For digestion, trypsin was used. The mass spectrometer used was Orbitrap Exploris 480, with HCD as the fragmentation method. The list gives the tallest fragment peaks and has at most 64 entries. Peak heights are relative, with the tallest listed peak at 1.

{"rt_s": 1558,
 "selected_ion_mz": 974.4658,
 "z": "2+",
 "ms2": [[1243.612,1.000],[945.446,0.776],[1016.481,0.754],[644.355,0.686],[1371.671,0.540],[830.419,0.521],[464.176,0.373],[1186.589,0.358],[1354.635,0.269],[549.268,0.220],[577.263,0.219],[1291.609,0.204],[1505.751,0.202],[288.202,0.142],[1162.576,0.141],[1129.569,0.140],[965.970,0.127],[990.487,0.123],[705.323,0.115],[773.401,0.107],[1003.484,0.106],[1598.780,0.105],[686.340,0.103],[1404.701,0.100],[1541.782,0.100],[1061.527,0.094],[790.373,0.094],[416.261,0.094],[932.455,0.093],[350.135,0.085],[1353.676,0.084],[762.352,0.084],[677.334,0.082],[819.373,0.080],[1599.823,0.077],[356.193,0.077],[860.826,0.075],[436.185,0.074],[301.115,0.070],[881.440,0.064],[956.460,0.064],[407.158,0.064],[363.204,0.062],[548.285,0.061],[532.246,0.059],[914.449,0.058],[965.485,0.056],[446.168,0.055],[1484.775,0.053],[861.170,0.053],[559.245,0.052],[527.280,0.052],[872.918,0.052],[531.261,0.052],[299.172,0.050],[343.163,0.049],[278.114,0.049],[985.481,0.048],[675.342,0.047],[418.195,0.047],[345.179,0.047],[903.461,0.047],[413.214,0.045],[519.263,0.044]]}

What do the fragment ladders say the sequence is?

The precursor at m/z 974.4658, charge 2+, has a neutral mass of 1946.917 Da.

y ions read from the C-terminal end; the starting point is water plus a proton (19.018):
y2 288.202: +269.184 = a gap (could be L/I + R, in either order)
y3 416.261: +128.059 = Q
y5 644.355: +228.094 = a gap (could be D + L/I, or E + V, or M + P, or N + N, in either order)
y6 773.401: +129.046 = E
y7 830.419: +57.018 = G
y8 945.446: +115.027 = perhaps D
y9 1016.481: +71.035 = A
y10 1129.569: +113.088 = L/I
y11 1186.589: +57.020 = G
y12 1243.612: +57.023 = G
y13 1371.671: +128.059 = Q
y14 1484.775: +113.104 = L/I
y15 1541.782: +57.007 = G
Last y ion to whole peptide (MH+): 406.14 = an unresolved gap

We read the b series from the N-terminus, starting from a proton (1.007):
b? 350.135: +349.128 = a gap (could be W + Y, in either order)
b? 407.158: +57.023 = G
b? 464.176: +57.018 = G
b? 577.263: +113.087 = L/I
b? 705.323: +128.060 = Q
b? 762.352: +57.029 = G
b? 819.373: +57.021 = G
b? 932.455: +113.082 = L/I
b? 1003.484: +71.029 = A

So far the sequence reads (349.128 Da)GGLQGGLA(115.027 Da)GE(228.094 Da)Q(269.184 Da), with masses in place of the unread parts. Mass does not tell L from I, so L stands for either.

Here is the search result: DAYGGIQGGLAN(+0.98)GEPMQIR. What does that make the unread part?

- DAY: calculated 349.127, observed 349.128
- N(+0.98): calculated 115.027, observed 115.027
- PM: calculated 228.093, observed 228.094
- IR: calculated 269.185, observed 269.184
The whole peptide comes to 1946.916 Da, against 1946.917 measured.

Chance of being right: 99%
Assigned peaks:
internal YGG 278.11
y2 288.20
internal GIQ 299.17
b3 350.14
internal GGIQ 356.19
b4 407.16
y3 416.26
a5 436.19
b5-H2O 446.17
b5 464.18
a6 549.27
b6-H2O 559.25
b6 577.26
y5 644.36
y13-H2O++ 677.33
y13++ 686.34
b7 705.32
b8 762.35
y6 773.40
b9 819.37
y7 830.42
y17-NH3++ 872.92
y17++ 881.44
b10-H2O 914.45
b10 932.46
y8 945.45
p-NH3++ 965.97
b11-H2O 985.48
b11 1003.48
y9 1016.48
y10 1129.57
y11 1186.59
y12 1243.61
y13-H2O 1353.68
y13-NH3 1354.64
y13 1371.67
y14 1484.78
y15 1541.78
y16 1598.78